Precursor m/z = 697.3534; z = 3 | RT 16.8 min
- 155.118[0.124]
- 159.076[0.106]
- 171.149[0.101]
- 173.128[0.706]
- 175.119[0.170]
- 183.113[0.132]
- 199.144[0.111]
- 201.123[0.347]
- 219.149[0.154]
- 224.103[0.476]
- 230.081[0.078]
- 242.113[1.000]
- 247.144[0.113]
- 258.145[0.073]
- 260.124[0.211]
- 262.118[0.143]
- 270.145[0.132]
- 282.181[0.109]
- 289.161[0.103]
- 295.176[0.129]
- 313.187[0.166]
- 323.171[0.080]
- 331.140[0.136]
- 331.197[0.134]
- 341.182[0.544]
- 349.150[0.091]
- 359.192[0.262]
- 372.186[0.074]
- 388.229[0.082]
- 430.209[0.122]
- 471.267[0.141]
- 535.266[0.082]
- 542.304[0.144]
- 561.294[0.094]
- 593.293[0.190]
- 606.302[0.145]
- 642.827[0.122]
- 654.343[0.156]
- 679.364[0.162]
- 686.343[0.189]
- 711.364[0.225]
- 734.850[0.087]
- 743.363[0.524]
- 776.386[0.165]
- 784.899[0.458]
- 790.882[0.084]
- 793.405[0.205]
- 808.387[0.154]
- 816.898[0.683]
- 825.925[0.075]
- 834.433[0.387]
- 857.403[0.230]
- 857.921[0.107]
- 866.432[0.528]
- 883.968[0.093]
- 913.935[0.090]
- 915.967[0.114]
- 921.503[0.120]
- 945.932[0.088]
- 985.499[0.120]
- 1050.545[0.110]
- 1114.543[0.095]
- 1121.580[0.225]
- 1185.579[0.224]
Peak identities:
y1 +R: 175.119
y2 +N: 289.161
y3 +V: 388.229
y4 +M(ox): 535.266
y5 +A: 606.302
y6 +H: 743.363
y6²⁺: 372.186
y7 +N: 857.403
y8 +K: 985.499
y9 +E: 1114.543
y10 +A: 1185.579
y10²⁺: 593.293
y11²⁺ +V: 642.827
y12²⁺ +S: 686.343
y14²⁺ +FN: 816.898
y15²⁺ +V: 866.432
y16²⁺ +V: 915.967
b2 +AS: 159.076
b3 +T: 260.124
b4 +V: 359.192
y4-CH4SO: 471.267
y5-CH4SO: 542.304
y6-CH4SO: 679.364
y7-CH4SO: 793.405
y8-CH4SO: 921.503
y9-CH4SO: 1050.545
y10-CH4SO: 1121.580
y10-CH4SO²⁺: 561.294
y12-CH4SO²⁺: 654.343
y13-NH3²⁺: 734.850
y14-CH4SO²⁺: 784.899
y14-NH3²⁺: 808.387
y15-CH4SO²⁺: 834.433
y15-NH3²⁺: 857.921
y16-CH4SO²⁺: 883.968
b3-H2O: 242.113
b4-H2O: 341.182
a4: 331.197
VV-CO internal: 171.149
TV-CO internal: 173.128
TV-H2O internal: 183.113
VV internal: 199.144
TV internal: 201.123
VF-CO internal: 219.149
VF internal: 247.144
EK internal: 258.145
FN internal: 262.118
FNS-H2O internal: 331.140
FNS internal: 349.150
Interpretation: ASTVVFNSVAEKNHAM(ox)VNR [0.99]
Modified residues: oxidation on M16 | Molecular formula: C88H144N28O29S | Precursor mass error: +0.4 ppm | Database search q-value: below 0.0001 | Protein match: Cystathionine beta-lyase (metC, B6EKF6) | Precursor neutral mass: 2089.038 Da | Residues whose order the peaks leave open: A1-S2, F6-N7

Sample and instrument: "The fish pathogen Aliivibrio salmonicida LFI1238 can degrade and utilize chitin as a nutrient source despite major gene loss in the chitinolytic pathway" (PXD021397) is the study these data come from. Origin (species): Aliivibrio salmonicida LFI1238. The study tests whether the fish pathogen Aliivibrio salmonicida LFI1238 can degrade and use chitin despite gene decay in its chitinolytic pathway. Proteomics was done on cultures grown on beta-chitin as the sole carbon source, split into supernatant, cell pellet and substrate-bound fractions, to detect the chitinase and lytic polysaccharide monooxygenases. Conditions of this sample: strain: LFI1238; medium: minimal medium with 1% beta-chitin as sole carbon source; time: mid-exponential phase. Digestion protease: trypsin. Instrument: Q Exactive; fragmentation: HCD.